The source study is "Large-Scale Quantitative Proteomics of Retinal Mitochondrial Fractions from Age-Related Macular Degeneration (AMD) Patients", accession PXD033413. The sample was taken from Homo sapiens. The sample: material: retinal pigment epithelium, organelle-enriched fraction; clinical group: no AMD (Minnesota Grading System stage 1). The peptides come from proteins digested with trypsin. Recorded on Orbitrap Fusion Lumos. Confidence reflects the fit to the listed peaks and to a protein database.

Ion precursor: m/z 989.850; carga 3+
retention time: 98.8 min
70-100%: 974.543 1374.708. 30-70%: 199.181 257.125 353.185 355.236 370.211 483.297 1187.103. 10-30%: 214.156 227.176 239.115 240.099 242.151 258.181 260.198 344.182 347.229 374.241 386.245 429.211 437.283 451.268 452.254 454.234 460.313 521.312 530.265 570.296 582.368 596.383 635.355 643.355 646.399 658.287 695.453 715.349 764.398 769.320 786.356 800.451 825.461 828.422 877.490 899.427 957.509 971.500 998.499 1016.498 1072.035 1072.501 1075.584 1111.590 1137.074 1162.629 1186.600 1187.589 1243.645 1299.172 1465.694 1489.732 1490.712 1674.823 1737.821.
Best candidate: IIQQIVIQNDKGQDPDSTPLENFNIK (confident)
Chemical formula: C130H211N35O44
Calculated monoisotopic mass: 2966.5349 Da
Cleavages seen: 18 of 25
Protein match: Disheveled-associated activator of morphogenesis 1 (DAAM1, Q9Y4D1)
Position in protein: 408-433
Taxon: Homo sapiens
Precursor neutral mass: 2966.528 Da
Stretches of unproven order: I7-Q8, N9-K11, G12-Q13, P15-D16, I25-K26
Labelled peaks:
a2 199.181
int(IQ-28) 214.156
b2 227.176
int(IQ) 242.151
int(QQ) 257.125
y2 260.198
b3 355.236
int(IQQ) 370.211
y3 374.241
int(DKGQ) 429.211
int(PLEN) 454.234
b4 483.297
y4 521.312
b5 596.383
y5 635.355
b6 695.453
int(PLENFN) 715.349
y6 764.398
y7 877.490
y8-17 957.509
y8 974.543
y18(2+) 1016.498
y9 1075.584
y20(2+) 1137.074
y10 1162.629
y21(2+) 1186.600
y21(2+) iso1 1187.103
y12 1374.708
y13 1489.732
y15 1674.823